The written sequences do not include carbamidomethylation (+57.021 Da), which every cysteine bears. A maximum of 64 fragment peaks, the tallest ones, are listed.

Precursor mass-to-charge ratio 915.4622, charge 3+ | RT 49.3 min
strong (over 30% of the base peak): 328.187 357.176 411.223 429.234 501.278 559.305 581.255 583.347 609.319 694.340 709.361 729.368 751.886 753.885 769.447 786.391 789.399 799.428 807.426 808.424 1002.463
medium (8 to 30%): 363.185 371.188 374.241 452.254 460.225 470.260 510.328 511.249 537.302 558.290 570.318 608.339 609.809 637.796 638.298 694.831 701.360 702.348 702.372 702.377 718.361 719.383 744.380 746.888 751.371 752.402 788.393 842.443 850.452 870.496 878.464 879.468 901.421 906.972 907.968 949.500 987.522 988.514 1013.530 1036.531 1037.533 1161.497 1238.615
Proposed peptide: LITSLNLDYSDSIAAMSAAILSMSEK - good, 90%
Explained intensity: 19%; Precursor neutral mass: 2743.365 Da; Order not shown by the fragments: L1-D8, Y9-A14, A15-M16, S22-M23, S24-K26
Assigned peaks:
y6: 694.340
y5: 581.255
y7: 807.426
y10 13C: 1037.533
y10: 1036.531
y8: 878.464
b5-18: 510.328
b8: 870.496
y9: 949.500
y12: 1238.615
y3: 363.185
Probably co-isolated: DVLTFGQNLSFAYINK, 2+, precursor 915.47. Ions: b3 328.187, y3 374.241, b4 429.234, y4 537.302, y5 608.339, y7 842.443

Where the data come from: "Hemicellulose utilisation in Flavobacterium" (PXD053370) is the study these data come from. The sample material stems from Flavobacterium sp. F52. Whole-cell proteomics of Flavobacterium strains grown on xyloglucan versus glucose as sole carbon source to identify the machinery for xyloglucan utilisation. Triplicate cultures were compared by label-free quantification, revealing an induced polysaccharide utilisation locus (XyGUL). Recorded for this sample: strain: DSM2064 (UW101); material: whole cells; medium: minimal A medium with xyloglucan. The proteins were cleaved with trypsin. The instrument used was Orbitrap Fusion.